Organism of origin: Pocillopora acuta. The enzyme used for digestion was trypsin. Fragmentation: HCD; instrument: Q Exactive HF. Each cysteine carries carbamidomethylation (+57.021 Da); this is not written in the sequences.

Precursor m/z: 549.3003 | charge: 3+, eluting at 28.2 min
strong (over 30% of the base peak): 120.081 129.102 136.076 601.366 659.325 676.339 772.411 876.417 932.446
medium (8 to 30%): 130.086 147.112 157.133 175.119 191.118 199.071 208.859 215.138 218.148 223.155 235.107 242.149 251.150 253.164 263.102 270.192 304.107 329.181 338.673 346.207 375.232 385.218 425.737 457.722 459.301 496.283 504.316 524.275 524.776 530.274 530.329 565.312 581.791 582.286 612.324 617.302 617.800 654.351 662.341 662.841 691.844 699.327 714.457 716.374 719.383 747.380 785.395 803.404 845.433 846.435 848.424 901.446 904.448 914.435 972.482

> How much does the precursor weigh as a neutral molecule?
Applying (m/z − 1.00728) × 3 yields 1644.879 Da.

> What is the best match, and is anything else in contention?
IRPEYGSELAALQAK
ID confidence: near certain, 99%

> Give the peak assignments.
932.45 (b8) | 129.10 (y1-18) | 601.37 (y6) | 136.08 (immonium Y) | 175.12 (b3-18^2) | 530.33 (y5) | 904.45 (a8) | 714.46 (y7) | 716.37 (b6) | 785.40 (b7-18) | 147.11 (y1) | 803.40 (b7) | 218.15 (y2) | 496.28 (b4) | 329.18 (y3-17) | 130.09 (y1-17) | 270.19 (b2) | 457.72 (b8-18^2) | 253.16 (b2-17) | 914.44 (b8-18) | 346.21 (y3)
Probable co-eluting peptide: RLDYQAEIEAFHR (3+), giving 385.22 (b3) | 659.33 (y5) | 676.34 (b5) | 747.38 (b6) | 772.41 (y6) | 876.42 (b7) | 901.45 (y7) | 972.48 (y8)